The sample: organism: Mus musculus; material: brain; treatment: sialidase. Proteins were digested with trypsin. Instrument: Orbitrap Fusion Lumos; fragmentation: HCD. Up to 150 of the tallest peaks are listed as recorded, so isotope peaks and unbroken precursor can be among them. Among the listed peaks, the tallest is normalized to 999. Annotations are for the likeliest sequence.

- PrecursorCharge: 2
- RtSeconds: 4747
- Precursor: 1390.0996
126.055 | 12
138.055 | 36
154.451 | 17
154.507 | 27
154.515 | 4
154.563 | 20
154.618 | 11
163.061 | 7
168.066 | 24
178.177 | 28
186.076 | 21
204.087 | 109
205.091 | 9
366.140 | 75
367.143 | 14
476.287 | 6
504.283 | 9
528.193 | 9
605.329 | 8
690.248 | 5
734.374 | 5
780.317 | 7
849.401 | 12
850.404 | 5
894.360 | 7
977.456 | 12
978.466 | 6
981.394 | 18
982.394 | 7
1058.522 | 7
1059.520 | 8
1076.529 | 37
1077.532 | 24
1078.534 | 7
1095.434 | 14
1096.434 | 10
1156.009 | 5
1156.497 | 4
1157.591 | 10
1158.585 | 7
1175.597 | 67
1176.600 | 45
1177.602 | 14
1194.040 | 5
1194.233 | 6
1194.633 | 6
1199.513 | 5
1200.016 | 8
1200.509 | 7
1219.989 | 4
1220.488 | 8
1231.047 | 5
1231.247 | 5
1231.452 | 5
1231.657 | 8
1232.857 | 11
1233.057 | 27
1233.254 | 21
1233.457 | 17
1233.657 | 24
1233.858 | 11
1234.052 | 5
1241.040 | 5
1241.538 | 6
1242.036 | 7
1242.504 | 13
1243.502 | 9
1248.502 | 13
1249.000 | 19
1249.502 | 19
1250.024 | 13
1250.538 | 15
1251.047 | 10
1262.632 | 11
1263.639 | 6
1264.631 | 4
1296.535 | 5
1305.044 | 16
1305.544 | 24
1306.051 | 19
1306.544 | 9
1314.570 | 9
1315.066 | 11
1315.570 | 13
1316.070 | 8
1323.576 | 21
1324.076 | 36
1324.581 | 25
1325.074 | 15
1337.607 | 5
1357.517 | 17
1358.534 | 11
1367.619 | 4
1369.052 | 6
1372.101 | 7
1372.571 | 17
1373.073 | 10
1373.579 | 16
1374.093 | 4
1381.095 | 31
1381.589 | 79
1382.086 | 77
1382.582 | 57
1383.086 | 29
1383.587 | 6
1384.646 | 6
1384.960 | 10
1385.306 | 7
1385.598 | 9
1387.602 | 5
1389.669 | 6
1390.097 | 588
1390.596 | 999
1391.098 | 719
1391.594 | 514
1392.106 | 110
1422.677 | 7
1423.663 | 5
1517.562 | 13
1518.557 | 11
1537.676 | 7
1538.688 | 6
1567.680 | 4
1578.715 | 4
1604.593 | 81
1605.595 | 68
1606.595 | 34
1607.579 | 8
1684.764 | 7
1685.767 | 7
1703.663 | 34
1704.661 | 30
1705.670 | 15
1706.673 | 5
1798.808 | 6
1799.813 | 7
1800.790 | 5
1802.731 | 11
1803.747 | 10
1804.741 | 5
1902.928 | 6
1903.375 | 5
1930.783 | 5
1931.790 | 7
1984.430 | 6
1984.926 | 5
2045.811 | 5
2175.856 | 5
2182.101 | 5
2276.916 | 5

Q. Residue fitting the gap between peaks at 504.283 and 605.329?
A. The difference is 101.046, which corresponds to threonine (T), residue mass 101.048.

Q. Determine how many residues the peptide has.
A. Its length is 25 residues.

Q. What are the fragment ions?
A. a5 at 476.287, b5 at 504.283, b6 at 605.329, b7 at 734.374, y7 at 780.317, b8 at 849.401, b8+i at 850.404, y8 at 894.360, b9 at 977.456, b9+i at 978.466, y9 at 981.394, y9+i at 982.394, b10-H2O at 1058.522, b10-H2O+i at 1059.520, b10 at 1076.529, b10+i at 1077.532, b10+2i at 1078.534, y10 at 1095.434, y10+i at 1096.434, b21(2+) at 1156.009, b11-H2O at 1157.591, b11-H2O+i at 1158.585, b11 at 1175.597, b11+i at 1176.600, b11+2i at 1177.602, b22(2+) at 1199.513, b22(2+)+i at 1200.016, b22(2+)+2i at 1200.509, y21(2+) at 1219.989, y21(2+)+i at 1220.488, b23-H2O(2+) at 1241.040, b23-H2O(2+)+i at 1241.538, b23-H2O(2+)+2i at 1242.036, y11 at 1242.504, y11+i at 1243.502, y22(2+) at 1248.502, y22(2+)+i at 1249.000, y22(2+)+2i at 1249.502, b12 at 1262.632, b12+i at 1263.639, y23-NH3(2+) at 1296.535, y23(2+) at 1305.044, y23(2+)+i at 1305.544, y23(2+)+2i at 1306.051, y23(2+)+3i at 1306.544, b24-H2O(2+) at 1314.570, b24-H2O(2+)+i at 1315.066, b24-H2O(2+)+2i at 1315.570, b24-H2O(2+)+3i at 1316.070, b24(2+) at 1323.576, b24(2+)+i at 1324.076, b24(2+)+2i at 1324.581, b24(2+)+3i at 1325.074, prec-H2O(2+) at 1381.095, prec-NH3(2+) at 1381.589, prec-NH3(2+)+i at 1382.086, prec-NH3(2+)+2i at 1382.582, prec-NH3(2+)+3i at 1383.086, prec(2+) at 1390.097, prec(2+)+i at 1390.596, prec(2+)+2i at 1391.098, prec(2+)+3i at 1391.594, y13 at 1517.562, y13+i at 1518.557, b14 at 1537.676, b14+i at 1538.688, y14 at 1604.593, y14+i at 1605.595, y14+2i at 1606.595, b15 at 1684.764, b15+i at 1685.767, y15 at 1703.663, y15+i at 1704.661, y15+2i at 1705.670, y15+3i at 1706.673, b16 at 1798.808, b16+i at 1799.813, y16 at 1802.731, y16+i at 1803.747, y16+2i at 1804.741, y17 at 1930.783, y17+i at 1931.790, y18 at 2045.811

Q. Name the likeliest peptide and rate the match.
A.
* GILGYTEDQVVSC(+57.02)DFNSNSHSSTFD	99%

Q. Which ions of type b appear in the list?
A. b5, b6, b7, b8, b9, b10, b11, b12, b14, b15, b16, b21, b22 and b24.

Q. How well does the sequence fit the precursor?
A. Referenced to the computed m/z of 1390.0930, the error is +4.7 ppm.

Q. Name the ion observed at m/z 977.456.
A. m/z 977.456 is labelled b9, which refers to the first 9 residues (GILGYTEDQ), charge 1+.